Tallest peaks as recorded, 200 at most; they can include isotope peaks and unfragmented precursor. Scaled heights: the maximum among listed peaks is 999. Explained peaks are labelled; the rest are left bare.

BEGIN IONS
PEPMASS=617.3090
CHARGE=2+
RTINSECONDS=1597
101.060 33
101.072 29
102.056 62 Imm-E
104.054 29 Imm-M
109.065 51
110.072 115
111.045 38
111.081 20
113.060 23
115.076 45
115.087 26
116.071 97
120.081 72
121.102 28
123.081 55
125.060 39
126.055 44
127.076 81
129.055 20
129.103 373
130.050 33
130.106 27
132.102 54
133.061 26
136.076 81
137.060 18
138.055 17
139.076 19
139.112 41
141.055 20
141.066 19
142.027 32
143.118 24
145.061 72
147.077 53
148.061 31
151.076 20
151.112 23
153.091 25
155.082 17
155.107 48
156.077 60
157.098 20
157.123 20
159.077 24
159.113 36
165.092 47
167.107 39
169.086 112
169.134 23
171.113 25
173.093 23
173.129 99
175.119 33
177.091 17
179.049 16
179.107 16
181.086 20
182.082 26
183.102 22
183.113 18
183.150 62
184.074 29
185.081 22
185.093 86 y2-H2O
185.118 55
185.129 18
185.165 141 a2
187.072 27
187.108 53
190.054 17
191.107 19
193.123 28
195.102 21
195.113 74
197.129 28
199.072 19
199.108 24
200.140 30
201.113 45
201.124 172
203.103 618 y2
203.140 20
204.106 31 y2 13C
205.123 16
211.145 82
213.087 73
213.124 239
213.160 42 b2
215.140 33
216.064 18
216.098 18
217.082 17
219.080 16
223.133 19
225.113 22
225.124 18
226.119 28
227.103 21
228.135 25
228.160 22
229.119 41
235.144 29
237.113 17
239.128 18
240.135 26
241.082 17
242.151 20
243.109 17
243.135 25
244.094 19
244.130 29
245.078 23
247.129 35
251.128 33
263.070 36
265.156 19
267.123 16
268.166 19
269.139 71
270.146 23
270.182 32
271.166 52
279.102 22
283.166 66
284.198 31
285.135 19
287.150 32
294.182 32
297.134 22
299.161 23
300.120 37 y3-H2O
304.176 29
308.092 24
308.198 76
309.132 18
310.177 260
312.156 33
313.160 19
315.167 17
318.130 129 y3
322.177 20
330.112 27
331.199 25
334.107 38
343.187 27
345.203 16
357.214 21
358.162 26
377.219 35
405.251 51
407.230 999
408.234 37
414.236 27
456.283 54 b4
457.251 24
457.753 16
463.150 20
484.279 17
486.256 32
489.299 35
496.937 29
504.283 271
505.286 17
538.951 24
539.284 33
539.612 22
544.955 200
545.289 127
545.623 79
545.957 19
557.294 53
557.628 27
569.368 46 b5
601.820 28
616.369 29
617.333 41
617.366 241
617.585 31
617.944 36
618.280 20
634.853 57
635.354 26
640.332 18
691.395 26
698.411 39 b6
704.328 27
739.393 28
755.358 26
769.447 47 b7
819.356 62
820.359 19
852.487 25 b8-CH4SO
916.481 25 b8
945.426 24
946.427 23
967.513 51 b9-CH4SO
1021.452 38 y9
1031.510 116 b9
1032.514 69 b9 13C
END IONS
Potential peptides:
#1 LVKDIEAM(ox)DPS (secure, 99%)
Modified residues: oxidation on M8; Molecular formula: C52H88N12O20S; Calculated monoisotopic mass: 1232.5959 Da; Share of listed intensity explained: 17%; Organism: Mus musculus

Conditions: Organism: Mus musculus. Experimental condition: material: brain; strain: C57BL/KS; genotype: Lepr db/+; health: lean control; time: age 15 weeks. Which protease was used? None; the peptides were measured undigested. The spectra were recorded with HCD fragmentation.